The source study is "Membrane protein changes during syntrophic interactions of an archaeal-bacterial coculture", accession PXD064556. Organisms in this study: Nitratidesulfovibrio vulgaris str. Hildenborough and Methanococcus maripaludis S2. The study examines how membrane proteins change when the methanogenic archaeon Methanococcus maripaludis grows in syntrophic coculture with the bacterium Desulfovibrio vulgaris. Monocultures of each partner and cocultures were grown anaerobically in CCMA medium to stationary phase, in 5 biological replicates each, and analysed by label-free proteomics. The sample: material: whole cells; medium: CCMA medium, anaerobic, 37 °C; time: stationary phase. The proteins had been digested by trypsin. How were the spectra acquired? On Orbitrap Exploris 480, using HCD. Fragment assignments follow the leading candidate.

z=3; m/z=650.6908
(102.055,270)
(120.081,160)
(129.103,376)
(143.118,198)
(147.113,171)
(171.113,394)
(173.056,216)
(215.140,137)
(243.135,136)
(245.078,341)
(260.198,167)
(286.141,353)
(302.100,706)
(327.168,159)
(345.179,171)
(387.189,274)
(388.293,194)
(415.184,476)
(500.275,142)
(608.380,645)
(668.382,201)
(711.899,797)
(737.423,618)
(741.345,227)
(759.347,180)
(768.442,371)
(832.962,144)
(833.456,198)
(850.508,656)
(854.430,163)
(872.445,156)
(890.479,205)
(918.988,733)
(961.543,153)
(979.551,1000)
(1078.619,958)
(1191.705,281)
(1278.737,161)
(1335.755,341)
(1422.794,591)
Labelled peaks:
| m/z | ion |
|---|---|
| 102.055 | immonium E |
| 129.103 | y1-H2O |
| 143.118 | a2 |
| 147.113 | y1 |
| 171.113 | b2 |
| 173.056 | internal-GD |
| 215.140 | internal-EI-CO |
| 243.135 | internal-EI |
| 245.078 | internal-DE |
| 260.198 | y2 |
| 286.141 | b3 |
| 302.100 | internal-GDE |
| 345.179 | internal-ISGS |
| 387.189 | a4 |
| 388.293 | y3 |
| 415.184 | b4 |
| 608.380 | y5 |
| 668.382 | y12 2+ |
| 711.899 | y13 2+ |
| 737.423 | y6 |
| 741.345 | b8-H2O |
| 768.442 | y14 2+ |
| 832.962 | y15 2+ |
| 833.456 | y15 2+ isotope |
| 850.508 | y7 |
| 854.430 | b9-H2O |
| 872.445 | b9 |
| 890.479 | y16 2+ |
| 918.988 | y17 2+ |
| 961.543 | y8-H2O |
| 979.551 | y8 |
| 1078.619 | y9 |
| 1191.705 | y10 |
| 1278.737 | y11 |
| 1335.755 | y12 |
| 1422.794 | y13 |
Suggested sequence: IGDEISGSIVELEGYKLK
Confidence in the match: 99%
Elemental formula: C87H144N20O30 | Intensity explained: 95% | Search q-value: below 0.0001 | Neutral mass: 1949.051 Da